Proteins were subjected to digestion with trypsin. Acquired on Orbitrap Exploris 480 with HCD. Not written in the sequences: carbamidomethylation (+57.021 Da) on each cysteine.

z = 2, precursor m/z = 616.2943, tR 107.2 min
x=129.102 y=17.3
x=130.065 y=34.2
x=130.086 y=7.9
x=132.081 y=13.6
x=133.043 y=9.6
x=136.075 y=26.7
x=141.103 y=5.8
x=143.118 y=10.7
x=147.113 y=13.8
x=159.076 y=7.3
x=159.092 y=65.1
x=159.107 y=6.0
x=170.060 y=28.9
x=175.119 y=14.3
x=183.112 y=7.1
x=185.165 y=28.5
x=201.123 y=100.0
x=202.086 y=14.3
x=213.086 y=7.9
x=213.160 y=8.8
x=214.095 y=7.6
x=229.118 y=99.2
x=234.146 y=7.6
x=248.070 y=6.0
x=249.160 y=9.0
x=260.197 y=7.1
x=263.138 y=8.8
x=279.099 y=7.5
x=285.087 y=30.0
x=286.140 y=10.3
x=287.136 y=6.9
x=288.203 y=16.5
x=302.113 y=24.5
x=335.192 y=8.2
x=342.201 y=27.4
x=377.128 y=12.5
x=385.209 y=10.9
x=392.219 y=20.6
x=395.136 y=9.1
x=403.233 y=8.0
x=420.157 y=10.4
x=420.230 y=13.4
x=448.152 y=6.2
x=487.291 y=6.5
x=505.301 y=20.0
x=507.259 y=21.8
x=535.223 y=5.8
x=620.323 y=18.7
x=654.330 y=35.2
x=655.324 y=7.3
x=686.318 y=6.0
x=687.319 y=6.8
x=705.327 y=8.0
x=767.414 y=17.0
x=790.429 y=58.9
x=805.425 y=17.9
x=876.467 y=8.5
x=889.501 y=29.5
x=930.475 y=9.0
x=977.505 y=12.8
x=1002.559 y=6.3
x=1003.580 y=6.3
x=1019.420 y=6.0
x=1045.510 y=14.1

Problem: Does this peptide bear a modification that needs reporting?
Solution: No, none to report.

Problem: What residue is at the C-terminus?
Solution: Lysine, K.

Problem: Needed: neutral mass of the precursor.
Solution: 1230.574 Da, i.e. (m/z − 1.00728) × 2.

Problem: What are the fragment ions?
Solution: y1 +K (147.113), y2 +I (260.197), y3 +C (420.230), y4 +S (507.259), y5 +F (654.330), y6 +I (767.414), y7 +Y (930.475), y8 +D (1045.510), b2 +WD (302.113), y1-H2O (129.102), y1-NH3 (130.086), internal-FSC-H2O (377.128), internal-FSC (395.136), immonium C(cam) (133.043), immonium Y (136.075), immonium W (159.092)

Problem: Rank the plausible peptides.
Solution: WDYIFSCIK
Confidence: 0.99
Likely co-fragmented peptide: DLLVGLDIGTSK (2+), giving b2 (229.118), y2 (234.146), y3 (335.192), b3 (342.201), y5 (505.301), y6 (620.323), y8 (790.429), y9 (889.501)